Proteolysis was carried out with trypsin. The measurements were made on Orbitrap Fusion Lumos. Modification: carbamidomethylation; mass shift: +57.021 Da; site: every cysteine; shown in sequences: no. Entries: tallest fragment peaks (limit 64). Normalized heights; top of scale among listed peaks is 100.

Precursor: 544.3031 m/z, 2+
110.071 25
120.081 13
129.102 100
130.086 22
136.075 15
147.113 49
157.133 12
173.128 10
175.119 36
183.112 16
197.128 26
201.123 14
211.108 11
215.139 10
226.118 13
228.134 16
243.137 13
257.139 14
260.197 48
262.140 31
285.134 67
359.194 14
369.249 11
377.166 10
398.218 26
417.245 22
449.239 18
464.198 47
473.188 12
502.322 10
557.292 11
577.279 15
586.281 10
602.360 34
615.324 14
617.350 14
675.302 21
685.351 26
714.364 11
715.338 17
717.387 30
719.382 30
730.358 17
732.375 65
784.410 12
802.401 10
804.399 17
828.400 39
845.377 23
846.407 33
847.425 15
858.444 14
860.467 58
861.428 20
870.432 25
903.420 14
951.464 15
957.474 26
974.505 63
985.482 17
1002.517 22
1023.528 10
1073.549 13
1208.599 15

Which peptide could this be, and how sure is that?
1. LNKDDIELK | confident

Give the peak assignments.
129.102 (y1-H2O+) | 130.086 (y1-NH3+) | 147.113 (y1+) | 211.108 (b2-NH3+) | 228.134 (b2+) | 260.197 (y2+) | 285.134 (b5-NH3++) | 473.188 (internal-DDIE) | 502.322 (y4+) | 586.281 (b5+) | 617.350 (y5+) | 714.364 (y6-H2O+) | 732.375 (y6+) | 828.400 (b7+) | 860.467 (y7+) | 957.474 (y8-NH3+) | 974.505 (y8+)

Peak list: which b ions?
b2, b5 and b7.

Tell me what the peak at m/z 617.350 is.
The ion observed at m/z 617.350 is y5+. It represents the last 5 residues (DIELK), charge 1+.

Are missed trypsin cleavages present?
Missed cleavage count: 1; located after K3.

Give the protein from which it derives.
Phosphodiesterase (g.31097, A0A1B6GPX3, Cuerna arida), residues 49 to 57.